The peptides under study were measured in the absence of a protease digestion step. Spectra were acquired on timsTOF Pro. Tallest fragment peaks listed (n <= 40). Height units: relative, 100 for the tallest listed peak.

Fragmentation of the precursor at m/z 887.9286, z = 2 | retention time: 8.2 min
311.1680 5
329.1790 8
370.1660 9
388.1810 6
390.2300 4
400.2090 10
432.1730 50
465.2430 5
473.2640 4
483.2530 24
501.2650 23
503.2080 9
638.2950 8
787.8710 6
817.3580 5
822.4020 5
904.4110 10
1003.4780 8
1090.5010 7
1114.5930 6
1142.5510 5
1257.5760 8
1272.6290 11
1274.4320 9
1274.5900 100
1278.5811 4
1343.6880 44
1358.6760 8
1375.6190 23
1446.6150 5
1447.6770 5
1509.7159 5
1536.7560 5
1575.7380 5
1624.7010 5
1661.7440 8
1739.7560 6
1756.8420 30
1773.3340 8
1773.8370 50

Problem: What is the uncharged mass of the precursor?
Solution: 1773.843 Da = 2 × (m/z − 1.00728).

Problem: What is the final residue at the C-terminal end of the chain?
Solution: Asparagine (N).

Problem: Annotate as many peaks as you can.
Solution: 1274.5900 = y13 | 432.1730 = y4 | 1343.6880 = b14 | 483.2530 = b5-H2O | 501.2650 = b5 | 1375.6190 = y14 | 1272.6290 = b13 | 904.4110 = y9 | 503.2080 = y5 | 329.1790 = b3 | 1661.7440 = y17 | 1003.4780 = y10 | 1257.5760 = y13-NH3 | 1090.5010 = y11 | 787.8710 = y16²⁺ | 388.1810 = int. SQAT | 1114.5930 = b11 | 311.1680 = b3-H2O

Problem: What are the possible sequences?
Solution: ISQATPSSVSRGTAPSDN, high, 99%

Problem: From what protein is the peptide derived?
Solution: NSFL1 cofactor p47 (Nsfl1c, Q9CZ44), residues 53 to 70.

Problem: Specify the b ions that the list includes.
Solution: b3, b5, b11, b13 and b14.

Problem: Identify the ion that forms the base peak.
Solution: The annotation at m/z 1274.5900 is y13, which stands for the last 13 residues (PSSVSRGTAPSDN), charge 1+.

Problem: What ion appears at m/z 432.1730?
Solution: m/z 432.1730, ion y4, the last 4 residues (PSDN), charge 1+.